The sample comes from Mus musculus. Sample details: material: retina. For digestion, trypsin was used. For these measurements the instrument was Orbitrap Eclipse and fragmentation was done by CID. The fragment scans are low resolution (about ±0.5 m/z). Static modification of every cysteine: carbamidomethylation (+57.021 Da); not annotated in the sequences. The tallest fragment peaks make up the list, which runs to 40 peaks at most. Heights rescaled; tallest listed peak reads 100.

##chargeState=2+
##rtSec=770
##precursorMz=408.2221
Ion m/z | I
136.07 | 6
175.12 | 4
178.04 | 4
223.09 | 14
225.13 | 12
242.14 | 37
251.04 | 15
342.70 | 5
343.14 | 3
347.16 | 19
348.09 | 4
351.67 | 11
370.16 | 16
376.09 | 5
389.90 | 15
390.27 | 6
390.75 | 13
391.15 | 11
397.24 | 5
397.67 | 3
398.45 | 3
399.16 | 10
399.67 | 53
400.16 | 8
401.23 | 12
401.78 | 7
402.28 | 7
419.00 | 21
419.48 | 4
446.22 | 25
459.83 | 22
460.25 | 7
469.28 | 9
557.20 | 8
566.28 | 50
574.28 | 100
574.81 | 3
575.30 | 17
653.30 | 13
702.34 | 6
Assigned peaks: y1 +R (175.12), y3 +GD (347.16), y4 +V (446.22), y5 +Q (574.28), y6 +Q (702.34), y6^2 (351.67), b2 +IQ (242.14), b3 +Q (370.16), b4 +V (469.28), y5-17 (557.20), y6-18^2 (342.70), b2-17 (225.13), precursor-18^2 (399.67)
First choice: IQQVGDR
Match confidence: 99%
Share of listed intensity explained: 52%
Observed mass: 814.430 Da
Cleavage: one end was not made by the enzyme